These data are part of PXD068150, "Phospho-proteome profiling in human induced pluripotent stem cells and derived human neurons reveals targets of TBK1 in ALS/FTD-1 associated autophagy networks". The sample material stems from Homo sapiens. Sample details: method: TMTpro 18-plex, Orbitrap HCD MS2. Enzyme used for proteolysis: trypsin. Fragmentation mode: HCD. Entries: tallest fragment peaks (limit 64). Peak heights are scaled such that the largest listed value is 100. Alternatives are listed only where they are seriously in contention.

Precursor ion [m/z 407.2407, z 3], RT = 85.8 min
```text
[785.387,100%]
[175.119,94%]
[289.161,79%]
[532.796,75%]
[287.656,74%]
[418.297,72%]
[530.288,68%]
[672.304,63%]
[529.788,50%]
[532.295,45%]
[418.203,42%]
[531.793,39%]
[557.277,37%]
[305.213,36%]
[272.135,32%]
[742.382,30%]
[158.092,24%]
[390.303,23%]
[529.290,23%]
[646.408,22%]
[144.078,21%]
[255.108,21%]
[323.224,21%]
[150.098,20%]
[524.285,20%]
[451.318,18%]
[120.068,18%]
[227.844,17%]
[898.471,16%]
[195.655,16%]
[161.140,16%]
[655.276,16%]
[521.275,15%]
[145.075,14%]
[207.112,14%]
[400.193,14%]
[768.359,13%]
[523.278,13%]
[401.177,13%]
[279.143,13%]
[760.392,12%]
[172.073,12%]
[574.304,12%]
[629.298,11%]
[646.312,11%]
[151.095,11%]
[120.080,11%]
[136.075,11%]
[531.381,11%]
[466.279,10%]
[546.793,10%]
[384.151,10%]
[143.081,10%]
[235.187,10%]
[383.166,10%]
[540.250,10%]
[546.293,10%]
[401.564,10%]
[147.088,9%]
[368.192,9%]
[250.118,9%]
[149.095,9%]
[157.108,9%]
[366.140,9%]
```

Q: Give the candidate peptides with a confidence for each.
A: (+304.21)-ILDRENR, 99%

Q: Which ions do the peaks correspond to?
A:
| m/z | ion |
|---|---|
| 175.119 | y1 +R |
| 289.161 | y2 +N |
| 418.203 | y3 +E |
| 574.304 | y4 +R |
| 287.656 | y4(2+) |
| 418.297 | b1 +(+304.21)-I |
| 531.381 | b2 +L |
| 646.408 | b3 +D |
| 466.279 | b5(2+) +RE |
| 157.108 | y1-H2O |
| 158.092 | y1-NH3 |
| 272.135 | y2-NH3 |
| 400.193 | y3-H2O |
| 401.177 | y3-NH3 |
| 557.277 | y4-NH3 |
| 279.143 | y4-NH3(2+) |
| 672.304 | y5-NH3 |
| 785.387 | y6-NH3 |
| 390.303 | a1 |
| 401.564 | parent-NH3(3+) |
| 305.213 | cleaved tag |